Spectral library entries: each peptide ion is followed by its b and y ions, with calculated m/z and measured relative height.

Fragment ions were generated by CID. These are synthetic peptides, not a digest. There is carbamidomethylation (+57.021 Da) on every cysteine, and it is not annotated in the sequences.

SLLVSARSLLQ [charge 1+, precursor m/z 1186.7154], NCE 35
413.276 20 "b4+"
500.308 20 "b5+"
571.345 20 "b6+"
616.378 40 "y5+"
687.415 40 "y6+"
727.446 220 "b7+"
774.447 40 "y7+"
814.478 90 "b8+"
873.515 30 "y8+"
927.562 180 "b9+"
986.599 30 "y9+"
1040.646 999 "b10+"
1099.683 20 "y10+"

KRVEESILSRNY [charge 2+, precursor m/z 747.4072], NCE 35
285.203 133 "b2+"
296.124 44 "y2+"
384.272 67 "b3+"
421.740 22 "b7++"
426.732 44 "y7++"
452.225 67 "y3+"
478.282 44 "b8++"
491.254 22 "y8++"
513.314 533 "b4+"
521.798 67 "b9++"
539.257 178 "y4+"
599.849 955 "b10++"
642.357 955 "b5+"
652.341 200 "y5+"
656.870 710 "b11++"
683.360 821 "y11++"
729.389 710 "b6+"
765.425 111 "y6+"
842.473 266 "b7+"
852.457 999 "y7+"
955.557 400 "b8+"
981.500 733 "y8+"
1042.589 89 "b9+"
1110.543 244 "y9+"
1209.611 666 "y10+"

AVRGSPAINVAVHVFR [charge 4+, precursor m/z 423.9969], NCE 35
186.776 20 "y4+++"
276.501 30 "y7+++"
279.661 20 "y4++"
284.664 80 "b6++"
314.515 40 "y8+++"
320.182 190 "b7++"
329.195 20 "y5++"
352.210 210 "y9+++"
364.714 180 "y6++"
376.724 150 "b8++"
408.240 140 "y11+++"
414.248 130 "y7++"
433.746 50 "b9++"
471.267 999 "b5+"
483.280 70 "b10++"
508.292 30 "y14+++"
518.799 40 "b11++"
527.811 500 "y9++"
558.315 30 "y4+"
563.330 40 "y10++"
568.320 20 "b6+"
611.856 30 "y11++"
639.357 250 "b7+"
728.420 20 "y6+"
752.441 20 "b8+"

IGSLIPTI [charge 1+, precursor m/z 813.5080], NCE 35
233.150 10 "y2+"
258.145 40 "b3+"
330.202 999 "y3+"
371.229 350 "b4+"
443.286 140 "y4+"
484.313 779 "b5+"
581.366 50 "b6+"
682.413 190 "b7+"
700.424 40 "y7+"

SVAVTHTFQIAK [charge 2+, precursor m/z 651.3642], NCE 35
187.108 30 "b2+"
218.150 50 "y2+"
258.145 240 "b3+"
331.234 60 "y3+"
357.213 60 "b4+"
422.222 20 "b8++"
422.737 80 "y7++"
458.261 70 "b5+"
459.293 70 "y4+"
473.261 150 "y8++"
486.251 30 "b9++"
522.795 250 "y9++"
542.793 40 "b10++"
558.314 769 "y10++"
578.311 30 "b11++"
595.320 120 "b6+"
606.361 190 "y5+"
607.848 70 "y11++"
696.367 110 "b7+"
707.409 380 "y6+"
843.436 60 "b8+"
844.468 629 "y7+"
945.515 999 "y8+"
971.495 180 "b9+"
1044.584 150 "y9+"
1084.579 220 "b10+"
1115.621 150 "y10+"
1155.616 200 "b11+"

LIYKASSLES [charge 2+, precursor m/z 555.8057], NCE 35
227.175 320 "b2+"
235.092 60 "y2+"
348.177 20 "y3+"
382.221 10 "b7++"
390.239 50 "b3+"
435.209 70 "y4+"
438.763 50 "b8++"
442.722 110 "y8++"
499.264 60 "y9++"
503.284 959 "b9++"
518.334 60 "b4+"
522.241 40 "y5+"
589.371 50 "b5+"
593.278 30 "y6+"
676.403 190 "b6+"
721.373 60 "y7+"
763.435 50 "b7+"
876.519 280 "b8+"
884.436 999 "y8+"
997.520 10 "y9+"
1005.562 130 "b9+"

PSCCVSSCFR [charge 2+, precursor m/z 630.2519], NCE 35
185.092 24 "b2+"
322.187 59 "y2+"
328.645 47 "y5++"
345.123 94 "b3+"
458.194 24 "y7++"
482.218 106 "y3+"
505.153 153 "b4+"
538.210 317 "y8++"
569.250 329 "y4+"
581.726 153 "y9++"
604.222 235 "b5+"
656.282 999 "y5+"
691.254 71 "b6+"
755.350 505 "y6+"
778.286 24 "b7+"
915.381 588 "y7+"
938.316 24 "b8+"
1075.412 376 "y8+"
1085.385 47 "b9+"
1162.444 212 "y9+"